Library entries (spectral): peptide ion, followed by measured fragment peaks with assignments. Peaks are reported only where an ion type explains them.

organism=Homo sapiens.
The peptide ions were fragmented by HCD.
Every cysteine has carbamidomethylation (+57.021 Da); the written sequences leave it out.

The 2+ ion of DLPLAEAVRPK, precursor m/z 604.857
129.103   40 = y_1-H2O
183.150   529 = internal LP-CO
185.130   14 = internal LA
201.088   32 = internal AE
201.125   294 = a_2
211.145   323 = internal LP
226.156   26 = y_2-H2O
229.120   65 = b_2
244.167   76 = y_2
272.127   23 = internal AEA
282.183   117 = internal PLA
326.173   99 = b_3
327.217   33 = internal AVR
385.733   12 = y_7^2+
400.270   95 = y_3
411.224   54 = internal PLAE
439.258   30 = b_4
442.277   71 = y_8^2+
456.258   48 = internal EAVR
481.800   11 = y_9-H2O^2+
482.310   21 = y_4-NH3
490.801   395 = y_9^2+
499.339   107 = y_4
510.296   10 = b_5
547.343   13 = y_10^2+
553.345   28 = y_5-NH3
570.376   308 = y_5
681.413   42 = y_6-H2O
699.419   377 = y_6
752.445   12 = y_7-H2O
753.434   40 = y_7-NH3
770.456   1000 = y_7
883.542   287 = y_8
965.546   39 = b_9
980.595   253 = y_9
Conf.: secure